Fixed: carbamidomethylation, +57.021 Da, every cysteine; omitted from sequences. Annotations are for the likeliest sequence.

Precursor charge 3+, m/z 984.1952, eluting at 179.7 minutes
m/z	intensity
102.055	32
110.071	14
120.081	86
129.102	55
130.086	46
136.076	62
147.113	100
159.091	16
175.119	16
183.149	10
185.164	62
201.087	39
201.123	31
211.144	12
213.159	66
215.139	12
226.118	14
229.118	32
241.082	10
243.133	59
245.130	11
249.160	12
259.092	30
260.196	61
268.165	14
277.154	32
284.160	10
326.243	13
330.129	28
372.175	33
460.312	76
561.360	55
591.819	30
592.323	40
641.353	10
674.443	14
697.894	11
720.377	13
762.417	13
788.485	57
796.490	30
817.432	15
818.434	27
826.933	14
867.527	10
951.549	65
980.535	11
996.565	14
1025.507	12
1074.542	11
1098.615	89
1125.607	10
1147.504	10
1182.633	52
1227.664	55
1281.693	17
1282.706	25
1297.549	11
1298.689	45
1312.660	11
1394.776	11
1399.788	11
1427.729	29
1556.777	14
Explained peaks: 147.113: y1, 260.196: y2, 460.312: y4, 561.360: y5, 674.443: y6, 788.485: y7, 951.549: y8, 1098.615: y9, 1227.664: y10, 1298.689: y11, 1427.729: y12, 1556.777: y13, 213.159: b2, 326.243: b3, 796.490: b7, 867.527: b8, 996.565: b9, 1125.607: b10, 1182.633: b11, 591.819: b11²⁺, 1281.693: b12, 641.353: b12²⁺, 1394.776: b13, 697.894: b13²⁺, 762.417: b14²⁺, 826.933: b15²⁺, 129.102: y1-H2O, 130.086: y1-NH3, 818.434: b15-NH3²⁺, 185.164: a2, 201.087: internal-AE, 201.123: internal-SL, 215.139: internal-IT, 229.118: internal-DL, 241.082: internal-EE-H2O, 243.133: internal-LE, 259.092: internal-EE, 330.129: internal-AEE, 372.175: internal-LEE, 102.055: E immonium, 120.081: F immonium, 136.076: Y immonium, 592.323: b11²⁺ M+1, 1282.706: b12 M+1
Proposed peptide: LVINKDLAEEGVLEEAEFYNITSLIK
Probability: 99%
Modified residues: none
Chemical formula: C134H216N30O44
Mass error: +1.7 ppm
Explained intensity: 86%
Bond coverage: 20 of 25
Taxon: Homo sapiens
Order not fixed by the main ion series: L1-V2, N4-L7, S23-L24

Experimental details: The sample derives from Homo sapiens. Recorded for this sample: method: strong cation exchange fractionation; extract: strong cation exchange peptide fraction; fraction: SCX fraction X. Digestion protease: trypsin. How were the ions fragmented? By HCD.